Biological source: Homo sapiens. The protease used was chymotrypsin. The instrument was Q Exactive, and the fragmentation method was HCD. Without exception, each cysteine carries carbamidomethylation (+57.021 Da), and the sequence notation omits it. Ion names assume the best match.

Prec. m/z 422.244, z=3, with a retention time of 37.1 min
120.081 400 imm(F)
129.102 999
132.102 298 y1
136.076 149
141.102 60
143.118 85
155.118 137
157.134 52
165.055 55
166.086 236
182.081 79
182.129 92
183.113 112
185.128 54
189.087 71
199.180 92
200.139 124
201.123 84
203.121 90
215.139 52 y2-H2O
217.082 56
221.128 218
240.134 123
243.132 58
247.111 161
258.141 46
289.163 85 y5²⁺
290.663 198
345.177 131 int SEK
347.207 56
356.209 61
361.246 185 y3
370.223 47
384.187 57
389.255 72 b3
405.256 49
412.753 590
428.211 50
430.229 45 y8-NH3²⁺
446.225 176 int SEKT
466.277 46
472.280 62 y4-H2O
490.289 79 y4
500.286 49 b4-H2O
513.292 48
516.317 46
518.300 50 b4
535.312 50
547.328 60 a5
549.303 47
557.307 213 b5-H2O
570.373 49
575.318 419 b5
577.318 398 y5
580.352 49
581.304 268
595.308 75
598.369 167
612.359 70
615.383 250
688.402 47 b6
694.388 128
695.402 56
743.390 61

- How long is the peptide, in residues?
  Number of residues: 11.

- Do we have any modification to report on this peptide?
  None to report.

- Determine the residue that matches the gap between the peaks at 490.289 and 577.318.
  The peaks are 87.029 apart, matching serine (S) with residue mass 87.032.

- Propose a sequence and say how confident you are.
  KFIEGISEKTL [very strong]